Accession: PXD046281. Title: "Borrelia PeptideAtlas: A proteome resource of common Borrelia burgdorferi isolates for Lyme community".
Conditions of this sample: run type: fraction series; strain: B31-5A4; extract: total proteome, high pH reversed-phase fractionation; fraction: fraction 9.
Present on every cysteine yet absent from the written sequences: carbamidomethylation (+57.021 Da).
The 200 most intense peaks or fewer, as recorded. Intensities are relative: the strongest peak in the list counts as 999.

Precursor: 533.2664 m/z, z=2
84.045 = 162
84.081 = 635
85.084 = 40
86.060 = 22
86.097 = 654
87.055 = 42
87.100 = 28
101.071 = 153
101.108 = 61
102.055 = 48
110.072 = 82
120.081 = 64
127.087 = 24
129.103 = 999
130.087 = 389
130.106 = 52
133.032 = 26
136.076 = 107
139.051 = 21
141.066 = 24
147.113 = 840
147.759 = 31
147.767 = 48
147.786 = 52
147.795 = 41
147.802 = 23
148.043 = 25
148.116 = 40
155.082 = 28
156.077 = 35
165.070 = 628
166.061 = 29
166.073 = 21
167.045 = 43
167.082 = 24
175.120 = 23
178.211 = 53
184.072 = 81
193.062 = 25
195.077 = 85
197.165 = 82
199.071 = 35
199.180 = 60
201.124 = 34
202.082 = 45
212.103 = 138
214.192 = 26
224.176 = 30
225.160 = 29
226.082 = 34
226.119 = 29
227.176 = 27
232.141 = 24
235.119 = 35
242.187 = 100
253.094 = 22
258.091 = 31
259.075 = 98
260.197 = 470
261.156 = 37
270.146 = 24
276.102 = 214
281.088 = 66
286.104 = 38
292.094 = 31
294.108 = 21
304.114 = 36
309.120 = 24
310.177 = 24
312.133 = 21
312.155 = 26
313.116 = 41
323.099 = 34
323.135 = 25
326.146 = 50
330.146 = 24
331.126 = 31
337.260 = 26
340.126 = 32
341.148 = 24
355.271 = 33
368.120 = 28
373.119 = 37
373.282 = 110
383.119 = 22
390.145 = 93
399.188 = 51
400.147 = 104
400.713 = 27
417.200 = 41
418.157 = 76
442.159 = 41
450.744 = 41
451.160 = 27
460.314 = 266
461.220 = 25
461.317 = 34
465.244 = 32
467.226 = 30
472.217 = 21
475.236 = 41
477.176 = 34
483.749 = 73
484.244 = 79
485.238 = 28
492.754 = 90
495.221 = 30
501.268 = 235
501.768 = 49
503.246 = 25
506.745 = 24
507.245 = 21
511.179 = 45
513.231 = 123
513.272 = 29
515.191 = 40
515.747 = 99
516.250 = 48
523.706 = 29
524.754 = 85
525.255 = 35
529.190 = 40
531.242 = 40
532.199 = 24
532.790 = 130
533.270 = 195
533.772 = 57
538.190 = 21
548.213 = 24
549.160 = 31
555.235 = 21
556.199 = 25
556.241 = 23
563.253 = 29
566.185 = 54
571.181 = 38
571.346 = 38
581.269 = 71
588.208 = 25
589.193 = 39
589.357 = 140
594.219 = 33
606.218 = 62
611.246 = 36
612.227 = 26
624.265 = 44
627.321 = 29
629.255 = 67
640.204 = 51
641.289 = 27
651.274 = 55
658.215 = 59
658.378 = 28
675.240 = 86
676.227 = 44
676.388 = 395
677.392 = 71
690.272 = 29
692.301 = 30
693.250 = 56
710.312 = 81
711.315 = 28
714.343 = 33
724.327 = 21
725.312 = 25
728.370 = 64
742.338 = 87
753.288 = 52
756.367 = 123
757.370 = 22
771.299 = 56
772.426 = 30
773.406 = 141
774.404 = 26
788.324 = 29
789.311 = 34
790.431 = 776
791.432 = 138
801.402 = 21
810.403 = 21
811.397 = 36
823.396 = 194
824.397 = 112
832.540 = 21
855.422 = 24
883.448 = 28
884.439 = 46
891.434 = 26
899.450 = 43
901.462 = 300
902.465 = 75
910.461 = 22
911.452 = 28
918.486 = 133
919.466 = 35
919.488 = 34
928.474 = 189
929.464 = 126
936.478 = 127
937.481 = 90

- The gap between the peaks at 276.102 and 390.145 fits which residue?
  Spacing 114.043 -> asparagine (N), residue mass 114.043.

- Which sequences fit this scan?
  M[+15.9949]QNSESIIK - confident

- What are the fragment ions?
  - y1, 147.113
- y2, 260.197
- y3, 373.282
- y4, 460.314
- y5, 589.357
- y6, 676.388
- y7, 790.431
- y8, 918.486
- b2, 276.102
- b3, 390.145
- b4, 477.176
- b5, 606.218
- b6, 693.250
- y1-H2O, 129.103
- y1-NH3, 130.087
- y2-H2O, 242.187
- y3-H2O, 355.271
- y5-H2O, 571.346
- y6-H2O, 658.378
- y7-H2O, 772.426
- y7-NH3, 773.406
- y8-NH3, 901.462
- y8-H2O++, 450.744
- b2-CH4SO, 212.103
- b2-H2O, 258.091
- b2-NH3, 259.075
- b3-CH4SO, 326.146
- b3-NH3, 373.119
- b5-H2O, 588.208
- b5-NH3, 589.193
- b6-CH4SO, 629.255
- b6-H2O, 675.240
- b6-NH3, 676.227
- b7-CH4SO, 742.338
- b7-H2O, 788.324
- b7-NH3, 789.311
- b8-CH4SO, 855.422
- parent-CH4SO++, 501.268
- parent-NH3++, 524.754
- parent++, 533.270
- int(NS-H2O), 184.072
- int(II-CO), 199.180
- int(SI), 201.124
- int(NS), 202.082
- int(II), 227.176
- int(SES-H2O), 286.104
- int(SES), 304.114
- int(QNS-H2O), 312.133
- int(NSE-H2O), 313.116
- int(QNS), 330.146
- int(NSE), 331.126
- int(SESI), 417.200
- int(NSES), 418.157
- immonium E-H2O, 84.045
- immonium K-NH3, 84.081
- immonium L/I, 86.097
- immonium N, 87.055
- immonium Q, 101.071
- immonium K, 101.108
- immonium E, 102.055
- immonium K-NH3 isotope, 85.084
- immonium L/I isotope, 87.100
- y1-H2O isotope, 130.106
- y4 isotope, 461.317
- parent-CH4SO++ isotope, 501.768
- parent-NH3++ isotope, 525.255
- parent++ isotope, 533.772
- y6 isotope, 677.392
- y7-NH3 isotope, 774.404
- y7 isotope, 791.432
- y8-NH3 isotope, 902.465
- y8 isotope, 919.488

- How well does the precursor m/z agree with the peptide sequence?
  By calculation the m/z is 533.2659, which means an error of +1.0 ppm.

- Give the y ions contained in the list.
  y1, y2, y3, y4, y5, y6, y7 and y8.